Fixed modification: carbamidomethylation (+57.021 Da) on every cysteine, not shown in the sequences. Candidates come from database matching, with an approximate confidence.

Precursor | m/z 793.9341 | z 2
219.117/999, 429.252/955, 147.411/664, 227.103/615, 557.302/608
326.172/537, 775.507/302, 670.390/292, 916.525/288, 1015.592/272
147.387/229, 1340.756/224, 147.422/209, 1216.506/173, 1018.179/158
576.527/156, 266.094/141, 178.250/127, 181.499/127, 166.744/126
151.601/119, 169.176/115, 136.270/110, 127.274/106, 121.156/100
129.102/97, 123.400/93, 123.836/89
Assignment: M[Oxidation]VPEVVFVLGAPGAGK
Estimated confidence: fairly confident
Molecular formula: C73H119N17O20S | Precursor error: -0.1 ppm | Matched intensity: 49% | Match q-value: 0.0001 | Source protein: UMP-CMP kinase (LOC113505327, A0A7E5WT56) | Position in protein: 16-31 | Order not shown by the fragments: M1-V2, P3-V5, F7-V8, G10-K16
Peak identities: 557.30 y(7), 670.39 y(8), 916.53 y(10), 1015.59 y(11), 1340.76 y(14), 129.10 y(1)-H2O, 219.12 a(2), 227.10 int. PE, 326.17 int. VPE

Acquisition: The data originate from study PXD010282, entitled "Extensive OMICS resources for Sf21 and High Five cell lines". The study's record names Spodoptera frugiperda and Trichoplusia ni. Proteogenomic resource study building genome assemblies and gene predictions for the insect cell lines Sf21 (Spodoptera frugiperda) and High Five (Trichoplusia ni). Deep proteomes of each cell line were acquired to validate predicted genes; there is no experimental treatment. Sample conditions: strain: High Five; material: cells; extract: tryptic peptides, high pH reversed-phase prefractionated; method: MaxQuant Andromeda peak list, HCD FTMS. Enzyme used for proteolysis: trypsin. Fragment peaks have been charge-reduced to 1+ wherever their charge could be determined.